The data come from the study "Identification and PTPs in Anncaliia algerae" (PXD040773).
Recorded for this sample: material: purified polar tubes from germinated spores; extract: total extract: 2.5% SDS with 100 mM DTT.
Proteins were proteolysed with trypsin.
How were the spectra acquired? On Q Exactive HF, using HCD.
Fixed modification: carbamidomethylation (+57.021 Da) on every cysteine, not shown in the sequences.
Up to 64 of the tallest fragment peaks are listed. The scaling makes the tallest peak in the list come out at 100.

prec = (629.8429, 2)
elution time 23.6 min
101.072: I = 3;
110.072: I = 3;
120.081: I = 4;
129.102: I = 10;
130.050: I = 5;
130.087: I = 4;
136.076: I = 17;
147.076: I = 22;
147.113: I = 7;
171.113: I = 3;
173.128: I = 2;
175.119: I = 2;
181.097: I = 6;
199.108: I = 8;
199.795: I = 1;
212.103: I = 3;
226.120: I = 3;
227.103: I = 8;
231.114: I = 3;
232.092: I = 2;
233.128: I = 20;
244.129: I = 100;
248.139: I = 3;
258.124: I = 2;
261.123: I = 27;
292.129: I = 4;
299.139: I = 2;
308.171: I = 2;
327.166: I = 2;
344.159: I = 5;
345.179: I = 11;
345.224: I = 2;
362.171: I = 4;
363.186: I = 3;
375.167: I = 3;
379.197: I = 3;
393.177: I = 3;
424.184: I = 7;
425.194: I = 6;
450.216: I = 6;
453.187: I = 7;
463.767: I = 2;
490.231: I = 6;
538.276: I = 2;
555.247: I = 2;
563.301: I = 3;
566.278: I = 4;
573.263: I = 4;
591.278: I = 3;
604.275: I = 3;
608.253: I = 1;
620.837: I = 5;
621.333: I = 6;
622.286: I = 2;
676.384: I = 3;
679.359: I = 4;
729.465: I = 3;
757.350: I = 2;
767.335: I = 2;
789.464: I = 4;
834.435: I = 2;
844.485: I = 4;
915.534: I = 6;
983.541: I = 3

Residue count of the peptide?
It contains 11 residues.

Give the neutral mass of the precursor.
It comes to 1257.671 Da, via (m/z − 1.00728) × 2.

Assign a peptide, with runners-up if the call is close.
QFGHLILSTDK
Probability correct: 99%
Could also be: none close

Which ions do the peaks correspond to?
101.072 = a1; 110.072 = immonium H; 120.081 = immonium F; 129.102 = y1-18; 130.087 = y1-17; 147.113 = y1; 244.129 = y2-18; 248.139 = a2; 258.124 = b2-18; 308.171 = GHL internal; 345.179 = y3-18; 363.186 = y3; 450.216 = y4; 453.187 = b4-17; 463.767 = y8^2; 563.301 = y5; 620.837 = parent-18^2; 621.333 = parent-17^2; 676.384 = y6; 679.359 = b6-17; 789.464 = y7; 983.541 = y9

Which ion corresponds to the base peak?
At m/z 244.129: y2-18, corresponding to the last 2 residues (DK), charge 1+ after loss of water.